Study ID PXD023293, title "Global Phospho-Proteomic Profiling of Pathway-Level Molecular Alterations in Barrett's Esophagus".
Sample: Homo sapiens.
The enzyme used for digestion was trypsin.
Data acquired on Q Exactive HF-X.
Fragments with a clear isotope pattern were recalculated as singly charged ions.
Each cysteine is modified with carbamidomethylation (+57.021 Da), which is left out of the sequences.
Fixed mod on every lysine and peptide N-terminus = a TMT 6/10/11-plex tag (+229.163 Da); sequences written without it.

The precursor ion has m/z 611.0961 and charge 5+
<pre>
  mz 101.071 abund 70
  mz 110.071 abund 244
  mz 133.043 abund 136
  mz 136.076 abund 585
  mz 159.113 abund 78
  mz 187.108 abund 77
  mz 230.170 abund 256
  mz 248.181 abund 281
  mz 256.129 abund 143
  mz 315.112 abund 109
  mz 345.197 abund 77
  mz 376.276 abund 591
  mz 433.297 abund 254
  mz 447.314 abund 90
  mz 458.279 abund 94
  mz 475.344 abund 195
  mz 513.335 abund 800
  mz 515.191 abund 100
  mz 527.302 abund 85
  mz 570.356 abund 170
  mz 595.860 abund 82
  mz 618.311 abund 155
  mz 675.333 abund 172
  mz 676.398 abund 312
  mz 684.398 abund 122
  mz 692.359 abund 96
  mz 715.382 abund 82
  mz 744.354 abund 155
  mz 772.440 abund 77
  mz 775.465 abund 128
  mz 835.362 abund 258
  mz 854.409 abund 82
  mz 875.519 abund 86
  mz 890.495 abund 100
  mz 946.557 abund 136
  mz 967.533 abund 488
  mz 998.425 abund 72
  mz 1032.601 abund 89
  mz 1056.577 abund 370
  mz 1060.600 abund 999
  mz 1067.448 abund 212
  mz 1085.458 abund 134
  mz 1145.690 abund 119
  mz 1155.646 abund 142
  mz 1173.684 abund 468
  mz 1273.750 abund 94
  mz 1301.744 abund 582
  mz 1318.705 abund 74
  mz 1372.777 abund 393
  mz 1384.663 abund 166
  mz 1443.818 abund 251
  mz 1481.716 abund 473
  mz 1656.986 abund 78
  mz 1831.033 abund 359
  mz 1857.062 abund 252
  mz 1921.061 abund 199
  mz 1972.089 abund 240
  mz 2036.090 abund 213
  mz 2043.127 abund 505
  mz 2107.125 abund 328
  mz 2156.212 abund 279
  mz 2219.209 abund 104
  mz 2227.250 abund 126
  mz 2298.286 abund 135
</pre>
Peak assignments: 376.276 (y1 +K), 433.297 (y2 +G), 570.356 (y3 +H), 684.398 (y4 +N), 967.533 (y6 +PW), 1384.663 (y10), 1481.716 (y11 +P), 345.197 (b1 +D), 458.279 (b2 +L), 618.311 (b3 +C), 675.333 (b4 +G), 835.362 (b5 +C), 998.425 (b6 +Y), 1085.458 (b7 +S), 1067.448 (b7-H2O), 315.112 (int(PGC)), 515.191 (int(PGCAE)), 110.071 (H immonium), 133.043 (C(cam) immonium), 136.076 (Y immonium), 230.170 (cleaved tag)
Shortlist:
1) DLCGCYSVSSVLPGCAEPWNHGK, probability 99%
PTMs: only the fixed ones | Chemical formula: C126[13C]8H205N33[15N]2O40S3 | Theoretical neutral mass: 3050.4454 Da | Intensity explained: 34% | Bond coverage: 14 of 22 | Protein: Immunoglobulin heavy constant alpha 1 (IGHA1, P01876) | Residues: 178-200 | Taxon: Homo sapiens | Measured neutral mass: 3050.444 Da | Order taken from the database: V8-L12, G14-E17, P18-W19